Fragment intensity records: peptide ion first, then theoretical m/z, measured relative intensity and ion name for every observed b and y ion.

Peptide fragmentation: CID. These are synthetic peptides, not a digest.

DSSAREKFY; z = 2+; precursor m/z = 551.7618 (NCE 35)
182.081/6 y1
203.066/2 b2
329.150/29 y2
387.691/1 b7^2
407.216/2 y6^2
450.732/15 y7^2
457.245/4 y3
461.225/100 b8^2
494.248/57 y8^2
517.237/5 b5
586.287/2 y4
646.279/7 b6
742.388/3 y5
774.374/53 b7
813.425/4 y6
900.457/6 y7
921.442/5 b8

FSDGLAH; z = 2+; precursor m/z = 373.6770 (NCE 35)
156.077/13 y1
227.114/6 y2
235.108/55 b2
256.627/1 y5^2
300.143/1 y6^2
340.198/4 y3
350.135/9 b3
397.219/16 y4
407.156/2 b4
512.246/100 y5
520.240/3 b5
591.277/3 b6
599.278/35 y6

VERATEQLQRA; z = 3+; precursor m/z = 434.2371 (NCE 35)
187.611/1 y3^2
193.113/1 b3^2
229.118/8 b2
244.153/9 y4^2
246.156/52 y2
308.182/12 y5^2
343.677/22 b6^2
372.704/5 y6^2
374.215/60 y3
385.219/7 b3
407.706/55 b7^2
423.227/100 y7^2
456.257/3 b4
458.746/2 y8^2
464.248/27 b8^2
487.299/50 y4
528.278/17 b9^2
536.797/15 y9^2
557.304/8 b5
601.318/10 y10^2
606.328/23 b10^2
615.357/21 y5
686.347/19 b6
814.405/8 b7

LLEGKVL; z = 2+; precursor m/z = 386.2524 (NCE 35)
132.102/2 y1
227.175/48 b2
231.170/2 y2
329.710/3 y6^2
356.218/7 b3
416.287/15 y4
541.334/2 b5
545.329/100 y5
640.403/7 b6
658.413/6 y6

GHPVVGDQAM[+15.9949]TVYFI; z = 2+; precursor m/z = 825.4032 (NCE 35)
279.170/12 y2
391.209/4 b4
442.234/17 y3
490.277/8 b5
541.302/4 y4
547.299/3 b6
555.256/3 b11^2
604.790/16 b12^2
642.350/4 y5
662.326/6 b7
686.322/60 b13^2
759.856/100 b14^2
789.385/8 y6
790.384/5 b8
796.893/7 y14^2
860.422/2 y7
861.421/5 b9
988.481/3 y8
1008.457/11 b10
1109.504/8 b11
1160.529/4 y10
1208.573/85 b12
1259.598/5 y11
1371.636/35 b13
1455.719/3 y13

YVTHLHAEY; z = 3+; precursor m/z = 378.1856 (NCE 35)
182.081/21 y1
263.139/5 b2
411.716/7 b7^2
435.709/21 y7^2
476.238/100 b8^2
485.243/15 y8^2

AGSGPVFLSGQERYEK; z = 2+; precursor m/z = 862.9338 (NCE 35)
276.155/2 y2
439.219/6 y3
469.241/4 b6
555.283/1 y9^2
595.320/22 y4
616.309/7 b7
628.817/7 y10^2
643.828/2 b13^2
678.351/1 y11^2
724.362/12 y5
725.360/6 b14^2
726.878/46 y12^2
729.393/9 b8
755.388/44 y13^2
789.881/24 b15^2
798.904/40 y14^2
816.425/5 b9
827.415/14 y15^2
852.421/5 y6
909.442/44 y7
996.474/100 y8
1001.505/3 b11
1109.559/72 y9
1130.548/8 b12
1256.627/67 y10
1286.649/12 b13
1355.695/5 y11
1449.712/9 b14
1452.748/7 y12
1509.770/1 y13
1578.755/13 b15
1596.802/4 y14

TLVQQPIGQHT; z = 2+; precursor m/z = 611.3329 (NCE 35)
215.139/15 b2
257.124/7 y2
314.207/12 b3
326.674/2 y6^2
442.204/34 y4
454.733/12 y8^2
504.267/65 y9^2
551.804/17 b10^2
555.289/4 y5
560.809/4 y10^2
570.325/33 b5
652.341/100 y6
667.377/2 b6
780.400/39 y7
837.483/1 b8
908.458/29 y8
965.541/3 b9
1007.527/19 y9

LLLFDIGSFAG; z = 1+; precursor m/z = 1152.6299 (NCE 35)
551.282/3 y6
602.355/3 b5
666.309/2 y7
715.439/5 b6
772.460/4 b7
813.378/3 y8
859.492/9 b8
926.462/3 y9
1006.561/30 b9
1077.598/100 b10

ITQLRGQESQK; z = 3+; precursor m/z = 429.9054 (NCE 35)
215.139/16 b2
306.695/2 b5^2
343.198/1 b3
362.203/1 y3
416.717/8 y7^2
473.259/17 y8^2
537.289/100 y9^2
587.812/50 y10^2
676.326/1 y6

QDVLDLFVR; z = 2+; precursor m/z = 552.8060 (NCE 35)
175.119/9 y1
244.093/14 b2
274.187/27 y2
325.187/5 y5^2
343.161/23 b3
381.729/5 y6^2
421.256/100 y3
456.245/9 b4
534.340/91 y4
571.272/9 b5
649.367/86 y5
762.451/59 y6
861.519/27 y7
930.493/9 b8

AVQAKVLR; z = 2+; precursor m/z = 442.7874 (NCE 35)
171.113/22 b2
175.119/27 y1
258.187/2 y4^2
288.203/20 y2
299.171/32 b3
355.732/3 b7^2
357.735/85 y6^2
370.208/19 b4
387.271/46 y3
407.269/46 y7^2
498.303/7 b5
515.366/54 y4
586.404/100 y5
597.372/8 b6
710.456/10 b7
714.462/75 y6

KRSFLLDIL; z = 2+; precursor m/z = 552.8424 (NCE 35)
245.186/13 y2
285.203/2 b2
360.213/2 y3
373.240/14 b6^2
430.753/83 b7^2
473.297/36 y4
487.295/100 b8^2
519.304/2 b4
632.388/8 b5
745.472/25 b6
860.499/41 b7
973.583/5 b8
976.583/2 y8